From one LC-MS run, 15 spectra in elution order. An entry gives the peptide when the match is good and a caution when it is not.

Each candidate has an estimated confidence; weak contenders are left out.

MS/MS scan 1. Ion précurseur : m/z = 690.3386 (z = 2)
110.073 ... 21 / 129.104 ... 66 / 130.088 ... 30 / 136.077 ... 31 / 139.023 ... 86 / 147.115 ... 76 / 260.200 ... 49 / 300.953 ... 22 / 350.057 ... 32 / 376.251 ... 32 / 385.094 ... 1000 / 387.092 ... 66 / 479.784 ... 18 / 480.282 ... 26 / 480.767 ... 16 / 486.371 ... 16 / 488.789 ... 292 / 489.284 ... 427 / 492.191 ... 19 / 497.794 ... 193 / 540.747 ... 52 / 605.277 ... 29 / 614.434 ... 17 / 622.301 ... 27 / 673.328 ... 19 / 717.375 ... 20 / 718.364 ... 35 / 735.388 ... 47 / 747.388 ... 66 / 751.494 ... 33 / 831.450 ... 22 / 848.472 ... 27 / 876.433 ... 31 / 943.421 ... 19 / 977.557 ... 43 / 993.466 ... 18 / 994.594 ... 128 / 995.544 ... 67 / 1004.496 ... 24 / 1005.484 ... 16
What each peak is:
  747.388 y6
  876.433 y7 +E
  1004.496 y8 +Q
  136.077 Y immonium
Rank 1: NPYQEPSYQPR picked at isotope +1
Assignment confidence: possible, 45%
Also possible: none of these [possible, 55%]

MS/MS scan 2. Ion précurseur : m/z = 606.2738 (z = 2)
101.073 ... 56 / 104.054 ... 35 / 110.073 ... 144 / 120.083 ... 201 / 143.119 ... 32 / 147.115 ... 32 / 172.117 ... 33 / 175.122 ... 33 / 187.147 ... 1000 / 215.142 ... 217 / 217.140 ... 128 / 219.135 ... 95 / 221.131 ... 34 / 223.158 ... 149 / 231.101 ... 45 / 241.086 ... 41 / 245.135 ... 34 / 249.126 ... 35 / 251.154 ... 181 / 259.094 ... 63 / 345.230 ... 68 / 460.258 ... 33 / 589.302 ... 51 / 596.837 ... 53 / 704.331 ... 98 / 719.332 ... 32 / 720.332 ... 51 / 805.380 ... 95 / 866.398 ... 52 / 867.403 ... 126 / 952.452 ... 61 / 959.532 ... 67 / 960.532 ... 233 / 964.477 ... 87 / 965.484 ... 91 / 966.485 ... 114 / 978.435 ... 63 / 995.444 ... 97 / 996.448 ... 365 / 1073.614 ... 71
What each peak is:
  175.122 y1 +R
  345.230 y3 +GI
  460.258 y4 +D
  589.302 y5 +E
  704.331 y6 +D
  805.380 y7 +T
  952.452 y8 +F
  259.094 b2 +EE
  241.086 b2-H2O
  231.101 a2
  120.083 F immonium
Rank 1: EEFTDEDGIR picked at isotope +1
Assignment confidence: confident, 99%
Calculated mass: 1209.5150 Da
Share of listed intensity explained: 18%
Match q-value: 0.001
Order taken from the database: G8-I9

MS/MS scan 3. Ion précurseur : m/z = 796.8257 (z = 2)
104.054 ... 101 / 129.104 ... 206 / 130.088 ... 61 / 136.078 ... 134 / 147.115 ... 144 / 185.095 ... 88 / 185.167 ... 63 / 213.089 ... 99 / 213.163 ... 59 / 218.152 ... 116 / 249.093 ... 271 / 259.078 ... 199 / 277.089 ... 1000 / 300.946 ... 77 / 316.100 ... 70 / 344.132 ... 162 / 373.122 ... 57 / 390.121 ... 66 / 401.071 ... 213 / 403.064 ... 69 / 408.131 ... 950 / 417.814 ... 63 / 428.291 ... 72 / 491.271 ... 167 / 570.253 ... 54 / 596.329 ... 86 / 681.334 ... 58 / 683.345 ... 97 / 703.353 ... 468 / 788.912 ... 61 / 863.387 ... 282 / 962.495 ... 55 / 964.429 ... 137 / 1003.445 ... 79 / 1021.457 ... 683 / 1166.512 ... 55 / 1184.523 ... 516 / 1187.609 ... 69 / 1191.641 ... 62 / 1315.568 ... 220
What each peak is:
  147.115 y1 +K
  218.152 y2 +A
  491.271 y4 +C(+57.02)L
  703.353 y6 +PD
  863.387 y7 +C(+57.02)
  964.429 y8 +T
  1021.457 y9 +G
  1184.523 y10 +Y
  1315.568 y11 +M
  277.089 b2 +M(+15.99)E
  408.131 b3 +M
  129.104 y1-H2O
  130.088 y1-NH3
  1003.445 y9-H2O
  1166.512 y10-H2O
  213.089 b2-CH4SO
  259.078 b2-H2O
  344.132 b3-CH4SO
  390.121 b3-H2O
  249.093 a2
  373.122 int(C(+57.02)PD)
  104.054 M immonium
  136.078 Y immonium
Rank 1: M(+15.99)EMYGTC(+57.02)PDC(+57.02)LAK picked at isotope +1
Assignment confidence: confident, 99%
Calculated mass: 1590.6187 Da
Share of listed intensity explained: 82%
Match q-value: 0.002
Order taken from the database: M1-E2, P8-D9, C10-L11

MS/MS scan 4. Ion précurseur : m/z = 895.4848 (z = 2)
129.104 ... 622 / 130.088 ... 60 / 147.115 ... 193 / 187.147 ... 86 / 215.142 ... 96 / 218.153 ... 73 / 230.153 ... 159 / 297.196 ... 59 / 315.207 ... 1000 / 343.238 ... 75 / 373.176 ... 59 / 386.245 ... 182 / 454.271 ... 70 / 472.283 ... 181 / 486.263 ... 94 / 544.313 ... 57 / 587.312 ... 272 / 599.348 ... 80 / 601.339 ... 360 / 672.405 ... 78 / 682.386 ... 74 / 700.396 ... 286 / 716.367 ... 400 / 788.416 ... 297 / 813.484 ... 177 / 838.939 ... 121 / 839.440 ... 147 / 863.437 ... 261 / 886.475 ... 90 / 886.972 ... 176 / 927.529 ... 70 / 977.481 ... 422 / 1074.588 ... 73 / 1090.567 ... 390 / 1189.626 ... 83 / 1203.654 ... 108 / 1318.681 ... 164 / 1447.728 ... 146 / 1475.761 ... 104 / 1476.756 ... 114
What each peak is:
  147.115 y1 +K
  218.153 y2 +A
  315.207 y3 +P
  386.245 y4 +A
  544.313 y6 +SA
  601.339 y7 +G
  716.367 y8 +N(+0.98)
  863.437 y9 +F
  977.481 y10 +N
  1090.567 y11 +L
  1203.654 y12 +I
  1318.681 y13 +D
  1447.728 y14 +E
  788.416 y15++ +K
  838.939 y16++ +T
  215.142 b2 +IT
  343.238 b3 +K
  472.283 b4 +E
  587.312 b5 +D
  700.396 b6 +I
  813.484 b7 +L
  927.529 b8 +N
  1074.588 b9 +F
  1189.626 b10 +N(+0.98)
  1475.761 b14
  129.104 y1-H2O
  130.088 y1-NH3
  297.196 y3-H2O
  454.271 b4-H2O
  682.386 b6-H2O
  187.147 a2
  672.405 a6
  886.475 prec-H2O++
  886.972 prec-NH3++
  230.153 int(TK)
  373.176 int(KED)
  486.263 int(KEDI)
  839.440 y16++ isotope
  1476.756 b14 isotope
Rank 1: ITKEDILNFN(+0.98)GSAAPAK
Assignment confidence: confident, 99%
Calculated mass: 1788.9258 Da
Share of listed intensity explained: 99%
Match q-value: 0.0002
Order taken from the database: S12-A13

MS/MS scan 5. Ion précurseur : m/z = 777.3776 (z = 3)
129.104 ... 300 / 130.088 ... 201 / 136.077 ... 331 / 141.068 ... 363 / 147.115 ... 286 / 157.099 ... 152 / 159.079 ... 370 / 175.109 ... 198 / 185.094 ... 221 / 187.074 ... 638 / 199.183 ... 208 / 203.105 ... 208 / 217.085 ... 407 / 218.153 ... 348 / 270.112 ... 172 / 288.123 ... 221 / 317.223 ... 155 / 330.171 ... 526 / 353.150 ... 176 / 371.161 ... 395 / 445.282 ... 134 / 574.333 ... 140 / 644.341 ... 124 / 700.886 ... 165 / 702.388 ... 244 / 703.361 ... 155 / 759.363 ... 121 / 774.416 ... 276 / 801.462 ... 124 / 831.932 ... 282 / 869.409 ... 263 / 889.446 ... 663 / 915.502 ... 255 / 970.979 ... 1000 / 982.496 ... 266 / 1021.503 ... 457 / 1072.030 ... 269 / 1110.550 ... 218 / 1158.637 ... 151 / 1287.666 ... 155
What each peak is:
  147.115 y1 +K
  218.153 y2 +A
  317.223 y3 +V
  445.282 y4 +Q
  574.333 y5 +E
  702.388 y6 +Q
  801.462 y7 +V
  915.502 y8 +N
  1158.637 y10 +DK
  1287.666 y11 +E
  644.341 y11++
  700.886 y12++ +L
  774.416 y13++ +F
  831.932 y14++ +D
  889.446 y15++ +D
  970.979 y16++ +Y
  1021.503 y17++ +T
  1072.030 y18++ +T
  187.074 b2 +AD
  288.123 b3 +T
  129.104 y1-H2O
  130.088 y1-NH3
  270.112 b3-H2O
  371.161 b4-H2O
  159.079 a2
  175.109 int(TT-CO)
  185.094 int(TT-H2O)
  203.105 int(TT)
  217.085 int(DT)
  136.077 Y immonium
Rank 1: ADTTYDDFLEDKNVQEQVAK picked at isotope +1
Assignment confidence: confident, 99%
Calculated mass: 2328.0758 Da
Share of listed intensity explained: 78%
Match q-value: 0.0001
Order taken from the database: A1-D2, D11-K12

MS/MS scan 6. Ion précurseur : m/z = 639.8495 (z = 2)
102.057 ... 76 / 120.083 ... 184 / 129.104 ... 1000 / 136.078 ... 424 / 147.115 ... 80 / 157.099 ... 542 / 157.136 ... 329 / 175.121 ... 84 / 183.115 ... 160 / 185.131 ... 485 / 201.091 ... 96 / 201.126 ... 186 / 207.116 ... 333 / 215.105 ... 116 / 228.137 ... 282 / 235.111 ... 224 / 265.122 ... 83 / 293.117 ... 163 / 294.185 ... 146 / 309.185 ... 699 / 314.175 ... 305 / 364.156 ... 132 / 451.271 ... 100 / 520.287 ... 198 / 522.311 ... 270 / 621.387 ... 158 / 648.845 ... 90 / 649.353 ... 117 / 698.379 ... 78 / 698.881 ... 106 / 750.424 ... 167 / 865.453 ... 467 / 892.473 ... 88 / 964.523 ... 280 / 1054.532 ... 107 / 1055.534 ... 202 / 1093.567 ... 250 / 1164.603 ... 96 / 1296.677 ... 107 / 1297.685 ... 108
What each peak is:
  175.121 y1 +R
  451.271 y3 +YI
  522.311 y4 +A
  621.387 y5 +V
  750.424 y6 +E
  865.453 y7 +D
  964.523 y8 +V
  1093.567 y9 +E
  1164.603 y10 +A
  185.131 b2 +LA
  314.175 b3 +E
  157.136 a2
  102.057 E immonium
  136.078 Y immonium
Rank 1: LAEVDEVAYIR picked at isotope +1
Assignment confidence: confident, 99%
Calculated mass: 1276.6663 Da
Share of listed intensity explained: 38%
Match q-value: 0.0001
Order taken from the database: Y9-I10

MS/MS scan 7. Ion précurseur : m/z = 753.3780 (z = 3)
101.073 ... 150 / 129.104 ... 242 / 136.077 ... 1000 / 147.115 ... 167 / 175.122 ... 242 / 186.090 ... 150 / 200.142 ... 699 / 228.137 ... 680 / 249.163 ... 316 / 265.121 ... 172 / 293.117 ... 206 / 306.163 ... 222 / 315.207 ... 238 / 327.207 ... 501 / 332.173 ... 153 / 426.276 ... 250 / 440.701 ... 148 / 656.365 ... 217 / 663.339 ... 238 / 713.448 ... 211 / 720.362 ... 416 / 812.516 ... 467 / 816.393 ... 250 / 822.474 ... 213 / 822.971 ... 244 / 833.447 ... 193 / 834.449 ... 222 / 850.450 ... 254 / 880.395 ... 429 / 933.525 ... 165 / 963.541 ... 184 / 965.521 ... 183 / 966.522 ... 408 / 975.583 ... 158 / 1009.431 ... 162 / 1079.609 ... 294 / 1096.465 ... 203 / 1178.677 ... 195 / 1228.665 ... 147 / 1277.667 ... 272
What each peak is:
  175.122 y1 +R
  306.163 y2 +M
  663.339 y5 +PM(+15.99)I
  332.173 y5++
  720.362 y6 +G
  880.395 y7 +C(+57.02)
  440.701 y7++
  1009.431 y8 +E
  1096.465 y9 +S
  713.448 b6
  812.516 b7 +V
  975.583 b8 +Y
  656.365 y6-CH4SO
  816.393 y7-CH4SO
  228.137 b4-NH3++
  101.073 Q immonium
  136.077 Y immonium
Rank 1: KPVFLQVYGQ(+0.98)SEC(+57.02)GPM(+15.99)IMR picked at isotope +1
Assignment confidence: possible, 55%
Also possible: KPVFLQVYGQSEC(+57.02)GPM(+15.99)IMR picked at isotope +2 [unlikely, 35%]; none of these [unlikely, 10%]

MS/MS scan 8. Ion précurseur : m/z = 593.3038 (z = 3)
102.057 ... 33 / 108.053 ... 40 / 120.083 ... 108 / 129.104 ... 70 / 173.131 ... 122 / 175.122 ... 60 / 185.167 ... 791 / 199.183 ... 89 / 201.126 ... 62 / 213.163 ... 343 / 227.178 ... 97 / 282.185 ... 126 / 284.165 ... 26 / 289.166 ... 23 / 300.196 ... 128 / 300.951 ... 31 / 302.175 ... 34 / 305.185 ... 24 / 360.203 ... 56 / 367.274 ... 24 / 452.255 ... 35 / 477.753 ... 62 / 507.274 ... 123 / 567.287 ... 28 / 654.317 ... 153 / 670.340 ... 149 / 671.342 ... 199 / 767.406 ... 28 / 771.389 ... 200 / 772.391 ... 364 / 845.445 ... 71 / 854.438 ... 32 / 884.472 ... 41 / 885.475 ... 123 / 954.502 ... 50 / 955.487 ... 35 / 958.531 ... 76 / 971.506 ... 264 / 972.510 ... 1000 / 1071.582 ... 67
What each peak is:
  305.185 y3 +SAK
  452.255 y4 +F
  567.287 y5 +D
  654.317 y6 +S
  767.406 y7 +I
  854.438 y8 +S
  129.104 y1-H2O
  201.126 y2-NH3
  102.057 E immonium
  120.083 F immonium
Rank 1: IKEFFEESISDFSAK picked at isotope +1
Assignment confidence: probable, 90%
Calculated mass: 1775.8618 Da
Share of listed intensity explained: 11%
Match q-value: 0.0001
Order taken from the database: I1-E7, S13-K15

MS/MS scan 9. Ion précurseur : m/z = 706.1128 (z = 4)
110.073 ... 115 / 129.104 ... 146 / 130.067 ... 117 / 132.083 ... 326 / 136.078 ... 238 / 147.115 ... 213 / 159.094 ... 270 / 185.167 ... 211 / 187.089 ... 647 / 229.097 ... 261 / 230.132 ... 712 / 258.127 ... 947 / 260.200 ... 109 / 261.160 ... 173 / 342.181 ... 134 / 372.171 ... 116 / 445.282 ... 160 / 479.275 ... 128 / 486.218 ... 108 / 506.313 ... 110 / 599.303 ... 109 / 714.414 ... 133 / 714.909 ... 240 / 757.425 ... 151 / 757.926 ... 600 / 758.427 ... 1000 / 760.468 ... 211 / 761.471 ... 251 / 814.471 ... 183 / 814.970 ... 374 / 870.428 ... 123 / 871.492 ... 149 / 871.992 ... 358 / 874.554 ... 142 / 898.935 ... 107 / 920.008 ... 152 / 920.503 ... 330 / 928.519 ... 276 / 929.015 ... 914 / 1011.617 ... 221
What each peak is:
  147.115 y1 +K
  261.160 y2 +N
  445.282 y4 +AI
  870.428 y15++
  898.935 y16++ +G
  129.104 y1-H2O
  185.167 a2
  110.073 H immonium
  136.078 Y immonium
Rank 1: VILHVIDM(+15.99)SGSEGRDPFDDYLAINK picked at isotope +1
Assignment confidence: possible, 60%
Also possible: none of these [possible, 40%]

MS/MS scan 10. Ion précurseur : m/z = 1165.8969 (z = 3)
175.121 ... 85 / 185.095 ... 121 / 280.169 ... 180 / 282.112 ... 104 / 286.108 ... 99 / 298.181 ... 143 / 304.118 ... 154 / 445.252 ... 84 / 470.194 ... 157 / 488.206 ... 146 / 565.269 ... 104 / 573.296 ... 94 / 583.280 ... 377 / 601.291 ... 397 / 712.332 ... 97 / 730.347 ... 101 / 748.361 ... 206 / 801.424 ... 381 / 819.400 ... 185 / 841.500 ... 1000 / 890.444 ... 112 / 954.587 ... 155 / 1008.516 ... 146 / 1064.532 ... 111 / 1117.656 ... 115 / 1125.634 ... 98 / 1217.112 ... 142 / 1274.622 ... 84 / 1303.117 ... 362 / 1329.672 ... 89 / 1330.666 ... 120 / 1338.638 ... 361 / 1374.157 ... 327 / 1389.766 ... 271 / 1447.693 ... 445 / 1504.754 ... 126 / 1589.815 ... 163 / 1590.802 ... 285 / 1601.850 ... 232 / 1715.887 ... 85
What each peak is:
  175.121 y1 +R
  841.500 y8
  954.587 y9 +I
  1117.656 y10 +Y
  1389.766 y14
  1601.850 y16 +PN(+0.98)
  801.424 y16++
  1715.887 y17 +N
  1008.516 y19++ +HY
  1217.112 y23++
  1274.622 y24++ +D
  1303.117 y25++ +G
  1338.638 y26++ +A
  1374.157 y27++ +A
  1447.693 y28++ +F
  1064.532 y31+++ +PSI
  304.118 b3 +TSD
  488.206 b5 +PS
  601.291 b6 +I
  748.361 b7 +F
  819.400 b8 +A
  890.444 b9 +A
  286.108 b3-H2O
  470.194 b5-H2O
  583.280 b6-H2O
  730.347 b7-H2O
  573.296 a6
  185.095 int(PS)
  280.169 int(PSI-H2O)
  298.181 int(PSI)
  445.252 int(PSIF)
Rank 1: TSDPSIFAAGDSC(+57.02)AVHYNPN(+0.98)GGSAYIPLATNAVR picked at isotope +1
Assignment confidence: probable, 90%
Calculated mass: 3493.6208 Da
Share of listed intensity explained: 85%
Order taken from the database: T1-D3, P4-S5, S12-V15, H16-Y17, P19-N20, G21-A24, P27-V33

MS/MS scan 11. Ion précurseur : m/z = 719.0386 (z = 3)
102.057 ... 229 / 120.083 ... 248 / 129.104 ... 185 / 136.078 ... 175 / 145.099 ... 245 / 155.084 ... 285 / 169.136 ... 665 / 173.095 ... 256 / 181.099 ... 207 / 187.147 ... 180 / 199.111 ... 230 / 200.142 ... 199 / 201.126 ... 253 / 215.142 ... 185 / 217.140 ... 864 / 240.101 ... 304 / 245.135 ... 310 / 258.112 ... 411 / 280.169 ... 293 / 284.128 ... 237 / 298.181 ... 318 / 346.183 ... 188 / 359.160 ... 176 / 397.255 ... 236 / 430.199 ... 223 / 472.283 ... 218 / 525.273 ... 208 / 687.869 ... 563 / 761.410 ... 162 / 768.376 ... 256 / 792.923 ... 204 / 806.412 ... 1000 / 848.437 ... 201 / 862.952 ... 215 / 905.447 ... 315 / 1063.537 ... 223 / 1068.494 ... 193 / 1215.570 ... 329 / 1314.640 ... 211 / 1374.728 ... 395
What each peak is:
  525.273 y4
  768.376 y6 +GW
  905.447 y7 +H
  1068.494 y8 +Y
  1215.570 y9 +F
  1314.640 y10 +V
  806.412 y13++ +PTV
  862.952 y14++ +L
  173.095 b2 +AT
  430.199 b4 +EQ
  129.104 y1-H2O
  155.084 b2-H2O
  284.128 b3-H2O
  145.099 a2
  280.169 int(PTV-H2O)
  298.181 int(PTV)
  359.160 int(TEQ)
  102.057 E immonium
  120.083 F immonium
  136.078 Y immonium
Rank 1: ATEQLPTVVFYHGWTNYK picked at isotope +1
Assignment confidence: probable, 90%
Calculated mass: 2153.0582 Da
Share of listed intensity explained: 47%
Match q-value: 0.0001
Order taken from the database: A1-T2, E3-Q4, P6-V8, G13-W14, T15-K18

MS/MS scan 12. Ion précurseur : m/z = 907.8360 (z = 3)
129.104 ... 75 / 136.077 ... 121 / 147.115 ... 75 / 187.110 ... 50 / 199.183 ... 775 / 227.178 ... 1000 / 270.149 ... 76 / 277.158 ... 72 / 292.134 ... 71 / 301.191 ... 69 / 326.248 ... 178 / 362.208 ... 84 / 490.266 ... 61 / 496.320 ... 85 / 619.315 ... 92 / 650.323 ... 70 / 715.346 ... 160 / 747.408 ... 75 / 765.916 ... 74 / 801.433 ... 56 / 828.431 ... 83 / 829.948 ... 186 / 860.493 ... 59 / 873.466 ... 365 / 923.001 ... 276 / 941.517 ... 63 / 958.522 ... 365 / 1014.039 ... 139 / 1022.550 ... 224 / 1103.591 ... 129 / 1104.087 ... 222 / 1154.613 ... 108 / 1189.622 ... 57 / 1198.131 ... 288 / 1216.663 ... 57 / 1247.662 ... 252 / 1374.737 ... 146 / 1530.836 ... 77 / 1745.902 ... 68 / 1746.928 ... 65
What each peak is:
  147.115 y1 +K
  362.208 y3 +SQ
  490.266 y4 +Q
  619.315 y5 +E
  747.408 y6 +K
  860.493 y7 +L
  1103.591 y9 +NE
  1216.663 y10 +I
  1374.737 y12 +SA
  1530.836 y14 +GV
  765.916 y14++
  801.433 y15++ +A
  829.948 y16++ +G
  1745.902 y17 +S
  873.466 y17++
  923.001 y18++ +V
  958.522 y19++ +A
  1022.550 y20++ +Q
  1104.087 y21++ +Y
  1154.613 y22++ +T
  1198.131 y23++ +S
  227.178 b2 +II
  326.248 b3 +V
  1247.662 b13
  129.104 y1-H2O
  1014.039 y20-NH3++
  1189.622 y23-NH3++
  496.320 b5-H2O
  199.183 a2
  187.110 int(VS)
  292.134 int(YQ)
  136.077 Y immonium
Rank 1: IIVSTYQAVSGAGVSAINELKEQSQK picked at isotope +1
Assignment confidence: confident, 99%
Calculated mass: 2719.4392 Da
Share of listed intensity explained: 90%
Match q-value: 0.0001
Order taken from the database: S15-A16, N18-E19, S24-Q25

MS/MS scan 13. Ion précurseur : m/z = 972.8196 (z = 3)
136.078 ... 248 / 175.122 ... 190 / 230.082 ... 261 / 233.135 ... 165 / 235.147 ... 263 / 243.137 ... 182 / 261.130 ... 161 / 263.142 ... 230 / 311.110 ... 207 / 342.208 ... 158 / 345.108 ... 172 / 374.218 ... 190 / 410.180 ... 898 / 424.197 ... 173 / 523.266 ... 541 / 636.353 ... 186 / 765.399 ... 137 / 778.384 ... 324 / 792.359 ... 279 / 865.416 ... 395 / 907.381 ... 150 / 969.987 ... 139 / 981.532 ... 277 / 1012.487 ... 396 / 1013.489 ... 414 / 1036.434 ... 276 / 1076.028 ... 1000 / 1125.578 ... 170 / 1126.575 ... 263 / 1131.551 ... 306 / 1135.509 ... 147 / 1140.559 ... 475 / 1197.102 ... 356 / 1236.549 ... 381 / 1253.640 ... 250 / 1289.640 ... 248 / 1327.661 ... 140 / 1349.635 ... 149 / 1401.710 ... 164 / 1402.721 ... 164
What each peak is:
  175.122 y1 +R
  792.359 y7
  907.381 y8 +D
  1036.434 y9 +E
  1135.509 y10 +V
  1236.549 y11 +T
  1349.635 y12 +I
  969.987 y17++
  1076.028 y19++ +PD
  1140.559 y20++ +E
  1197.102 y21++ +I
  1253.640 y22++ +L
  263.142 b2 +VY
  410.180 b3 +M(+15.99)
  523.266 b4 +L
  636.353 b5 +I
  765.399 b6 +E
  1131.551 y20-H2O++
  235.147 a2
  233.135 int(M(+15.99)L-CO)
  243.137 int(IE)
  261.130 int(M(+15.99)L)
  311.110 int(YM(+15.99))
  374.218 int(M(+15.99)LI)
  424.197 int(YM(+15.99)L)
  136.078 Y immonium
Rank 1: VYM(+15.99)LIEPDLSFNKITVEDSASENER picked at isotope +1
Assignment confidence: confident, 99%
Calculated mass: 2914.3906 Da
Share of listed intensity explained: 68%
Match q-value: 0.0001
Order taken from the database: V1-Y2, P7-D8, L9-K13, S19-E24

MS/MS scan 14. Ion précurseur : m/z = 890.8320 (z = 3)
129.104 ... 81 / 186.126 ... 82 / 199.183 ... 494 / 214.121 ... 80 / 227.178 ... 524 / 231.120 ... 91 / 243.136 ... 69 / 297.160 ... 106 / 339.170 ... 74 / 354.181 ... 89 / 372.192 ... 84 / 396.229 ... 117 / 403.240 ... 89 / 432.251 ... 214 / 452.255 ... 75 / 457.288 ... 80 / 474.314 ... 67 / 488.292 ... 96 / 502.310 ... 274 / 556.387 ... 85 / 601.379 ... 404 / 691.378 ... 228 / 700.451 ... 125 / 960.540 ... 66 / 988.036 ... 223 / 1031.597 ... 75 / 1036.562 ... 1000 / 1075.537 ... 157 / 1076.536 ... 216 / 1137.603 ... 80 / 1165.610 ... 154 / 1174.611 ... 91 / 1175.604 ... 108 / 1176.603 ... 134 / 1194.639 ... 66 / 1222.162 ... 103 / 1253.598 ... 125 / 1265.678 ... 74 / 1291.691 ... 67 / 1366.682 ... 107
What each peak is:
  432.251 y4
  960.540 y9
  1031.597 y10 +A
  1194.639 y11 +Y
  1265.678 y12 +A
  988.036 y19++
  1036.562 y20++ +P
  1165.610 y24++
  1222.162 y25++ +L
  227.178 b2 +II
  129.104 y1-H2O
  1174.611 b13-H2O
  199.183 a2
  243.136 int(EI)
  339.170 int(GSPP)
Rank 1: IILGGGSPPPSSEIVAYATEGLKPTSK picked at isotope +1
Assignment confidence: probable, 90%
Calculated mass: 2668.4323 Da
Share of listed intensity explained: 51%
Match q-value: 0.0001
Order taken from the database: G4-S7, P9-V15, T19-K23, P24-K27

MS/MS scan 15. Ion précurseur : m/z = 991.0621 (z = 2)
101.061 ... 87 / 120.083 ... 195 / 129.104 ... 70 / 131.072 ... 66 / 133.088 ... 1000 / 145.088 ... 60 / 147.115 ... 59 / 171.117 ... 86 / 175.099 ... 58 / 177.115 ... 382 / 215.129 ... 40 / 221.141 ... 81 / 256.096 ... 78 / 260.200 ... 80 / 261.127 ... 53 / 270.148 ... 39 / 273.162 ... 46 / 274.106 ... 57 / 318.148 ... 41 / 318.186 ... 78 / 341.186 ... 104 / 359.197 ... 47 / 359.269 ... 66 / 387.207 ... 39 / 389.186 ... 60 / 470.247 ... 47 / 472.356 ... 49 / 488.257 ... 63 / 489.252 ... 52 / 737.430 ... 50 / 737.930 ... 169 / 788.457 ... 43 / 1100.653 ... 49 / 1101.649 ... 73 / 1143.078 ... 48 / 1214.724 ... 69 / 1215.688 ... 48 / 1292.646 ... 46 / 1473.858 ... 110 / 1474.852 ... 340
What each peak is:
  147.115 y1 +K
  260.200 y2 +L
  359.269 y3 +V
  472.356 y4 +I
  1100.653 y10
  1473.858 y13 +PYL
  737.430 y13++
  171.117 b2 +VA
  318.186 b3 +F
  129.104 y1-H2O
  387.207 b4-H2O
  488.257 b5-H2O
  120.083 F immonium
  737.930 y13++ isotope
  1101.649 y10 isotope
  1474.852 y13 isotope
Rank 1: VAFSTPYLDNSQAIIVLK picked at isotope +2
Assignment confidence: probable, 85%
Also possible: VAFSTPYLDN(+0.98)SQAIIVLK picked at isotope +1 [unlikely, 5%]
Calculated mass: 1978.0775 Da
Share of listed intensity explained: 37%
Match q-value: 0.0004
Order taken from the database: V1-A2, S4-T5, P6-L8, D9-I14

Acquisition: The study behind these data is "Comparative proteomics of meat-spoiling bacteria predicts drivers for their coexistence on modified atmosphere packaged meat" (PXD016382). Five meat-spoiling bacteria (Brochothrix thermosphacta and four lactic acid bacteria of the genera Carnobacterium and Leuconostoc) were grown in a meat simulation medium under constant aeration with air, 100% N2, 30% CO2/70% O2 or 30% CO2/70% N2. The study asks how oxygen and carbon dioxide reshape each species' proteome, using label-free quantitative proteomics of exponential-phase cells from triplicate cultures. Experimental condition: material: bacterial cells; medium: meat simulation medium; time: exponential growth phase. The enzyme used for digestion was trypsin. Fragment spectra were generated by HCD and measured on Q Exactive HF-X.